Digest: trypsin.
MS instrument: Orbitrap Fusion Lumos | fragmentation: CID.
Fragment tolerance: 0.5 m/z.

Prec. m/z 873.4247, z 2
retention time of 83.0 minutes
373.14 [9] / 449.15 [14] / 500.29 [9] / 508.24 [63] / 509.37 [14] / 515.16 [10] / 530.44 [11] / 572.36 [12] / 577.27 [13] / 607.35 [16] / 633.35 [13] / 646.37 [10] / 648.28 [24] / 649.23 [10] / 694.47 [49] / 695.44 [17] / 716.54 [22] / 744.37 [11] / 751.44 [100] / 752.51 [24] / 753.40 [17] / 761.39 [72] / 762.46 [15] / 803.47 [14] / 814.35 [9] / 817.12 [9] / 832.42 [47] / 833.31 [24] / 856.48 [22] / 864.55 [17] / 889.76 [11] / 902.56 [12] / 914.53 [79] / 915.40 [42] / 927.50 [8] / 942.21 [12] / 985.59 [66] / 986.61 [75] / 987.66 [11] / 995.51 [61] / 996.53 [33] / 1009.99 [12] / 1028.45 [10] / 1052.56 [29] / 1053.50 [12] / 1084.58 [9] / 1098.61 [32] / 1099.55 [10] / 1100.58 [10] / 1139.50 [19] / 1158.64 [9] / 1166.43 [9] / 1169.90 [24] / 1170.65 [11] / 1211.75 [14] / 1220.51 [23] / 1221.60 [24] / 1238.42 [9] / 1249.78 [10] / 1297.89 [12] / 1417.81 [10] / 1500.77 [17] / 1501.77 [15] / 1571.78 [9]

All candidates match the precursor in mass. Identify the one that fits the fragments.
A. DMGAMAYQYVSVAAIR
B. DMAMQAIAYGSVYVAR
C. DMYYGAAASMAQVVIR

It's B: DMAMQAIAYGSVYVAR.

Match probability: 99%
Matched peaks: 751.44 y7 | 914.53 y8 | 761.39 b7 | 985.59 y9 | 508.24 y4 | 995.51 b9 | 694.47 y6 | 832.42 b8 | 915.40 y8 isotope | 996.53 b9 isotope | 1098.61 y10 | 1052.56 b10 | 833.31 b8 isotope | 1221.60 b12-NH3 | 648.28 b6 | 752.51 y7 isotope | 1220.51 b12-H2O | 1139.50 b11 | 864.55 precursor-H2O++ | 1500.77 b14 | 695.44 y6 isotope | 607.35 y5 | 762.46 b7 isotope | 1501.77 b14 isotope | 449.15 b4 | 509.37 y4 isotope | 577.27 b5 | 1297.89 y12 | 1053.50 b10 isotope | 744.37 b7-NH3 | 649.23 b6 isotope | 1099.55 y10 isotope | 1571.78 b15 | 814.35 b8-H2O